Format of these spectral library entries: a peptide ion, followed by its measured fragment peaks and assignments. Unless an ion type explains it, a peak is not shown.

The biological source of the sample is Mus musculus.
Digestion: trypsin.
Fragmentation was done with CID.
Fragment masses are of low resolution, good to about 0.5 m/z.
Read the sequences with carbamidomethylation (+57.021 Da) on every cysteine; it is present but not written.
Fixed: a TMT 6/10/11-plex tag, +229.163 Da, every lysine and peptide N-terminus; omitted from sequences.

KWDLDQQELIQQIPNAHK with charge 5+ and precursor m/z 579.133
398.3 <36> [y5++]
426.7 <18> [y9+++]
454.9 <27> [y6++]
501.4 <53> [b4++]
518.9 <61> [y7++]
567.4 <6> [y3-NH3]
623.1 <6> [b6++]
639.5 <46> [y9++]
686.9 <10> [b7++]
696.2 <8> [y10++]
808.1 <100> [b9++]
864.6 <22> [b10++]
Probability correct: 99%

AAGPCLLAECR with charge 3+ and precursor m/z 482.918
324.8 <9> [y5++]
335.1 <3> [y2]
343.6 <4> [b5++]
381.3 <3> [y6++]
400.2 <28> [b6++]
456.6 <100> [b7++]
461.3 <5> [y7++]
464.1 <16> [y3]
492.3 <16> [b8++]
535.1 <26> [y4]
536.1 <4> [y4 isotope]
556.7 <5> [b9++]
648.1 <10> [y5]
686.2 <3> [b5]
799.2 <7> [b6]
800.1 <3> [b6 isotope]
Probability correct: 99%

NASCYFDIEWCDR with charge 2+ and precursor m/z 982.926
344.2 <12> [b1]
415.2 <15> [b2]
502.2 <9> [b3]
636.1 <48> [y4]
662.3 <10> [b4]
765.0 <12> [y5]
825.1 <12> [b5]
878.1 <89> [y6]
974.7 <100> [p-NH3++]
993.0 <11> [y7]
1087.2 <85> [b7]
1200.3 <11> [b8]
1329.4 <26> [b9]
Probability correct: 99%